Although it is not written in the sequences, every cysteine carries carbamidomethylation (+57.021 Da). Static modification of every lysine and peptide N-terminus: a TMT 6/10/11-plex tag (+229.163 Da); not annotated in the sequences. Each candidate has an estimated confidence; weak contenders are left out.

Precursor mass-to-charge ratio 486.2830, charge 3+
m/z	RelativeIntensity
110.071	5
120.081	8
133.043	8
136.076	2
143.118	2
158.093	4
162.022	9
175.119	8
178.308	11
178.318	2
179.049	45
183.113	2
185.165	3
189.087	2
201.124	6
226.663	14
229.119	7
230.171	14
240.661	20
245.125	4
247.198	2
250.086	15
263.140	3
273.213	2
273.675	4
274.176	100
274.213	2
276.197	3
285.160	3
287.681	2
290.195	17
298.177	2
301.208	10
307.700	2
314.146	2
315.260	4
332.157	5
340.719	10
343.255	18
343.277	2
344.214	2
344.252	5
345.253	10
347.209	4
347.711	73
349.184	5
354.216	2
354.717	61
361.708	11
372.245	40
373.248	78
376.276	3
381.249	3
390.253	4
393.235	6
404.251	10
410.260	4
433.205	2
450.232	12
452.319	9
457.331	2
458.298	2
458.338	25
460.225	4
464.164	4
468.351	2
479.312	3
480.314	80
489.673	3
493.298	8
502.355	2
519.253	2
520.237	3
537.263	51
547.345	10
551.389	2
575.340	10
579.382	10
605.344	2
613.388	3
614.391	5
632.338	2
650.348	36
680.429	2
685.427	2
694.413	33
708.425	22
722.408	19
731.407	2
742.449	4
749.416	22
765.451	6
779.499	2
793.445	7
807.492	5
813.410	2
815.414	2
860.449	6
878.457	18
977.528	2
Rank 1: LHVEVLSTSSR
How sure: 99%
Chemical formula: C60[13C]4H110N17[15N]O20
Monoisotopic mass: 1455.8248 Da
Error: +1.6 ppm
Matched intensity: 40%
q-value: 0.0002
Residues the ladder does not order: none
Peak labels: 110.071 -> imm(H), 158.093 -> y1-17, 175.119 -> y1, 230.171 -> intact tag, 240.661 -> b2(2+), 245.125 -> y2-17, 290.195 -> b3(2+), 315.260 -> a1, 332.157 -> y3-17, 343.255 -> b1, 349.184 -> y3, 354.717 -> b4(2+), 404.251 -> b5(2+), 433.205 -> y4-17, 450.232 -> y4, 452.319 -> a2, 480.314 -> b2, 519.253 -> y5-18, 520.237 -> y5-17, 537.263 -> y5, 551.389 -> a3, 579.382 -> b3, 632.338 -> y6-18, 650.348 -> y6, 680.429 -> a4, 708.425 -> b4, 731.407 -> y7-18, 749.416 -> y7, 779.499 -> a5, 807.492 -> b5, 860.449 -> y8-18, 878.457 -> y8, 977.528 -> y9

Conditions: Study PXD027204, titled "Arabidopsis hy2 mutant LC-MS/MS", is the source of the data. The sample under study is from Arabidopsis thaliana. Sample details: strain: Col-4; material: seedlings; genotype: wild type; medium: half-strength Murashige and Skoog, 1% sucrose, agar; fraction: 5. The digest was prepared with trypsin. Precursors were fragmented using HCD; instrument: Orbitrap Fusion Lumos.